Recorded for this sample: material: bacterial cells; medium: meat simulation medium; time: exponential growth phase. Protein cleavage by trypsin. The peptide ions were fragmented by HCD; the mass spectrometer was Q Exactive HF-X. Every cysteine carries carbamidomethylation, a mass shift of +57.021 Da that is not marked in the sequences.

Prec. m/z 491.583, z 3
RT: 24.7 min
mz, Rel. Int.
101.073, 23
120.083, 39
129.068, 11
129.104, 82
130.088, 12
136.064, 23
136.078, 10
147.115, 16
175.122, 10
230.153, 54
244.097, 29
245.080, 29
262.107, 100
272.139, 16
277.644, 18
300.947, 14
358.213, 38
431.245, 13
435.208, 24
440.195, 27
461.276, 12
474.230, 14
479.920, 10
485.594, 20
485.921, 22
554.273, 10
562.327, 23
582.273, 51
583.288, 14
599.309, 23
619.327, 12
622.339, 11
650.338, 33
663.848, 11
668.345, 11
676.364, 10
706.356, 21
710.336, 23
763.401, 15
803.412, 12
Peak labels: 101.073: Q immonium; 120.083: F immonium; 129.104: y1-18; 130.088: y1-17; 136.078: Y immonium; 147.115: y1; 272.139: b2; 435.208: b3; 461.276: y4; 562.327: y5; 582.273: b4; 676.364: y6; 710.336: b5; 763.401: y7
Proposed sequence: DRYFQSNTDAKK
Posterior probability: 0.99
Share of listed intensity explained: 38% | Bond coverage: 8 of 11 | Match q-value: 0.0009 | From protein: Inosine-5'-monophosphate dehydrogenase (guaB, A0A1D2KFH5)